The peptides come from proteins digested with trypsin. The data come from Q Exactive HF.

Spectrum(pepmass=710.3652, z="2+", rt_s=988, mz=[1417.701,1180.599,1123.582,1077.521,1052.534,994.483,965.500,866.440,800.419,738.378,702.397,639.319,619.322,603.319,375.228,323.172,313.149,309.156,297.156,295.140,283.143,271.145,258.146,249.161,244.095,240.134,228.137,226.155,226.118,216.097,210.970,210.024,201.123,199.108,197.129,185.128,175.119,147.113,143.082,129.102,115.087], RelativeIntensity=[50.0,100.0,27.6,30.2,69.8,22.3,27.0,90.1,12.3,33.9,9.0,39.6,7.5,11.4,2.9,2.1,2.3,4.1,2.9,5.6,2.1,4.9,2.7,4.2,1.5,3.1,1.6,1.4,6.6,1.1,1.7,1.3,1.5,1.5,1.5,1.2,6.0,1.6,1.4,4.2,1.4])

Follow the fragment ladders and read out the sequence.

For precursor m/z 710.3652 and charge 2+: neutral mass 1418.716 Da.

y series | from C-terminus | start H2O + H+ (19.018):
y1 175.119: +156.101 = R
y 639.319: +464.200 = a gap of unknown composition
y 738.378: +99.059 = V
y 866.440: +128.062 = Q
y 965.500: +99.060 = V
y 1052.534: +87.034 = S
y 1123.582: +71.048 = A
y 1180.599: +57.017 = G
MH+ minus the last y ion: 239.12 = a gap of unknown composition

Stepping through the b ions from the N-terminus, beginning from a proton (1.007):
b2 143.082: +142.075 = tentatively A + A
b3 240.134: +97.052 = P
b4 297.156: +57.022 = G

Combined: [142.075 Da]PGASVQV[464.200 Da]R. These steps give only the mass of each gap.

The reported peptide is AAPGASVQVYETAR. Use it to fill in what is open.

- AA: calculated 142.074, observed 142.075
- YETA: calculated 464.191, observed 464.200
The peptide's calculated mass is 1418.715 Da.

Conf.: near certain, 99%
Ion assignments:
115.087  a2
143.082  b2
175.119  y1
216.097  GAS internal
226.118  APG internal
228.137  VQ internal
240.134  b3
258.146  ASV internal
297.156  b4
313.149  PGAS internal
639.319  y5
738.378  y6
866.440  y7
965.500  y8
1052.534  y9
1123.582  y10
1180.599  y11